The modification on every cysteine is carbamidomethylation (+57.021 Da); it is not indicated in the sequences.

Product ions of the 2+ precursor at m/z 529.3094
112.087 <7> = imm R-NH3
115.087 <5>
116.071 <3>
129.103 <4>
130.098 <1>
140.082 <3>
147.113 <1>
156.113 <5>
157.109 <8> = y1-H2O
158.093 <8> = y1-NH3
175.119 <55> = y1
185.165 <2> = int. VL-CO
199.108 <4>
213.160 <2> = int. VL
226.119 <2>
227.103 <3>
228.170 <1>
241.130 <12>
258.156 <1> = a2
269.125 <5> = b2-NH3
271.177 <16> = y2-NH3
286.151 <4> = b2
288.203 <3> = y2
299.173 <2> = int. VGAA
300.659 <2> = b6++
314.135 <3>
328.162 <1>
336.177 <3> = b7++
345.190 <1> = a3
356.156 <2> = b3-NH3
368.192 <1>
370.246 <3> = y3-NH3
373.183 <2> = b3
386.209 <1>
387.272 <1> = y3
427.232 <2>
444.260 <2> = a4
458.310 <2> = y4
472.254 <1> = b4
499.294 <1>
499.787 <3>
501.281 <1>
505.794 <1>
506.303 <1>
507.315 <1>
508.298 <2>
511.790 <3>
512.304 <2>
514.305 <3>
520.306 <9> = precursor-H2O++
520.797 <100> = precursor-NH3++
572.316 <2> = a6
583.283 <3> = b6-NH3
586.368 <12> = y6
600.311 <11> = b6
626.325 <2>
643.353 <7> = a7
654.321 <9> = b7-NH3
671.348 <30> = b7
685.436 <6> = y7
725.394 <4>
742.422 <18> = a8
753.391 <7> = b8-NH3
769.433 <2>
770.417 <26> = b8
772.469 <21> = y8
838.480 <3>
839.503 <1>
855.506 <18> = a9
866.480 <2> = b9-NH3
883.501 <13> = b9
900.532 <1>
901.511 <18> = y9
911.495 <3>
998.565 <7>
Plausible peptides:
1) RESVGAAVLR [almost certain]
PTMs: none; Chemical formula: C44H80N16O14; Matched intensity: 82%; Measured neutral mass: 1056.604 Da; Order taken from the database: G5-A6

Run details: The sample: run type: standard. Note that fragmentation was by HCD. These are synthetic peptides, not a digest.